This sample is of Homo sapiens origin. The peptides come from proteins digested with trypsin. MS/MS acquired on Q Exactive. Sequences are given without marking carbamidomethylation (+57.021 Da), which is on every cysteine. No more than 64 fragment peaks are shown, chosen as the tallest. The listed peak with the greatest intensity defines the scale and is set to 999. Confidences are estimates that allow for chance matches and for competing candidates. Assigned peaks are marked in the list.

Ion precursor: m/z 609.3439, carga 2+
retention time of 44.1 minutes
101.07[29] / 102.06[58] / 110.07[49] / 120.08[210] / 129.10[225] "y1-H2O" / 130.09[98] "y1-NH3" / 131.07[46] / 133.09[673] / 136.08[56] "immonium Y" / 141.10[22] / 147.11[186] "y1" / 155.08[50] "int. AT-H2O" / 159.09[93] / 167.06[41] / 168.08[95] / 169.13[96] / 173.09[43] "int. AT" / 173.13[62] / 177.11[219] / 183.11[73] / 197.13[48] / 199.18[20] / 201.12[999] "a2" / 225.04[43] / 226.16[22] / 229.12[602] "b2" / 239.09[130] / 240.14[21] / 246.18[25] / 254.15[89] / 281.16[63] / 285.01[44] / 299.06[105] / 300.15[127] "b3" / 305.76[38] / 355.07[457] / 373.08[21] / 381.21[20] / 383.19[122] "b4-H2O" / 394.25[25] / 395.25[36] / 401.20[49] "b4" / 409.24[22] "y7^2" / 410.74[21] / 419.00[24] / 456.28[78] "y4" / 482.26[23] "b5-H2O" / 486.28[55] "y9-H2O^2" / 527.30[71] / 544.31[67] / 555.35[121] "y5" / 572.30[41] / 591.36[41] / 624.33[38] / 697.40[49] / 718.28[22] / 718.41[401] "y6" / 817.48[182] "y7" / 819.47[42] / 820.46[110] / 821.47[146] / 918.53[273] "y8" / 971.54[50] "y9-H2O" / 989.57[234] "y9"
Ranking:
* DLATVYVD(-h2o)VLK (prob. 0.85)
* other (prob. 0.15)
Modifications: dehydration on D8; Calculated mass: 1216.6703 Da; Precursor mass error: +2.4 ppm; Intensity explained: 52%; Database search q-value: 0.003; Measured neutral mass: 1216.673 Da; Residues the ladder does not order: D1-L2, D8-L10